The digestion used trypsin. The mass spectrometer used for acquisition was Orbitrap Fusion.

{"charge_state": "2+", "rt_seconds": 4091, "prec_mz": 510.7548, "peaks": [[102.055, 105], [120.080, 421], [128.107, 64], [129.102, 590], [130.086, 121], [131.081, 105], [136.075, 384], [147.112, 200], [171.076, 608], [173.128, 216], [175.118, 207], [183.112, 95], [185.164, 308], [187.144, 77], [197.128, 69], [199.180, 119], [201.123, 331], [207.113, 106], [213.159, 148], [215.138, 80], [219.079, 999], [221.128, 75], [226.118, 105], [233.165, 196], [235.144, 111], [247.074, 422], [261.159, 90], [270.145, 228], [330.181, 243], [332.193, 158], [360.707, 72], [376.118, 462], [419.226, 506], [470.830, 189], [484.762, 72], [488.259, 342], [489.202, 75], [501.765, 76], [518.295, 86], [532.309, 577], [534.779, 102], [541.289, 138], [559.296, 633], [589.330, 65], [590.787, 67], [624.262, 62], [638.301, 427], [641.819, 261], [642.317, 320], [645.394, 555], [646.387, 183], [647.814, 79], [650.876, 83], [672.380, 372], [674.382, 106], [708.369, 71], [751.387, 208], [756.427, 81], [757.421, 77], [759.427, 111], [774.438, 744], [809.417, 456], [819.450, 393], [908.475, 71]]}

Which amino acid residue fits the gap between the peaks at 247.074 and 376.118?
Peak-to-peak difference 129.044; matches glutamate (E), residue mass 129.043.

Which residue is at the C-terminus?
Lysine (K).

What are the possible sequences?
1) DMEIISGQK | high, 99%

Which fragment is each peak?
[(147.112, "y1"), (332.193, "y3"), (419.226, "y4"), (532.309, "y5"), (645.394, "y6"), (774.438, "y7"), (247.074, "b2"), (376.118, "b3"), (489.202, "b4"), (129.102, "y1-H2O"), (130.086, "y1-NH3"), (756.427, "y7-H2O"), (219.079, "a2"), (102.055, "imm. E")]

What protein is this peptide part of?
Large ribosomal subunit protein uL5 (rplE, C0CVH4, [Clostridium] asparagiforme), residues 56 to 64.